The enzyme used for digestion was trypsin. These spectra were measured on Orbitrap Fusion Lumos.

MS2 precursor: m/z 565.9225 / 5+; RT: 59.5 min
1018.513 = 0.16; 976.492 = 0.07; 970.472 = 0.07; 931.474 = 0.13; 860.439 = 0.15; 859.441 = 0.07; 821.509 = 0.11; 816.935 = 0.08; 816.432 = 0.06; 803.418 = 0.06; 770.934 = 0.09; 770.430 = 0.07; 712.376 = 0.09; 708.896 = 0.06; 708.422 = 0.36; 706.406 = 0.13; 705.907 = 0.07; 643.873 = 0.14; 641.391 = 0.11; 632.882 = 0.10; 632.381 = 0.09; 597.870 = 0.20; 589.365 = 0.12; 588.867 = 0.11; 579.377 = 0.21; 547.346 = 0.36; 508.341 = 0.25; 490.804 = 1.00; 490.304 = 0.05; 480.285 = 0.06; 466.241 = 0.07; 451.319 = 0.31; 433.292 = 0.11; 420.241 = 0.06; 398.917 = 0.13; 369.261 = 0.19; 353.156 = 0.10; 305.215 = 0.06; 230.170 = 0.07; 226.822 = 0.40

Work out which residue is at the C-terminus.
Lysine [K].

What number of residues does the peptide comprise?
Residue count: 17.

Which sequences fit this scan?
#1 (tmtpro)-K(tmtpro)QDLTSEEITNHIEAGK(tmtpro) - 99%

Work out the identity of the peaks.
305.215 [intact tag], 353.156 [internal-TNH], 369.261 [b1(2+)], 433.292 [b2(2+)], 451.319 [y1], 466.241 [internal-ITNH], 490.804 [b3(2+)], 508.341 [y2], 547.346 [b4(2+)], 579.377 [y3], 588.867 [b5-18(2+)], 589.365 [b5-18(2+) iso1], 597.870 [b5(2+)], 632.381 [b6-18(2+)], 632.882 [b6-18(2+) iso1], 641.391 [b6(2+)], 643.873 [y9(2+)], 705.907 [b7(2+)], 708.422 [y4], 770.430 [b8(2+)], 770.934 [b8(2+) iso1], 816.432 [y12(2+)], 816.935 [y12(2+) iso1], 821.509 [y5]

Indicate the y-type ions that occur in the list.
y1, y2, y3, y4, y5, y9 and y12.

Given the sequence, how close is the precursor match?
The computed m/z is 565.9223; the error is therefore +0.3 ppm.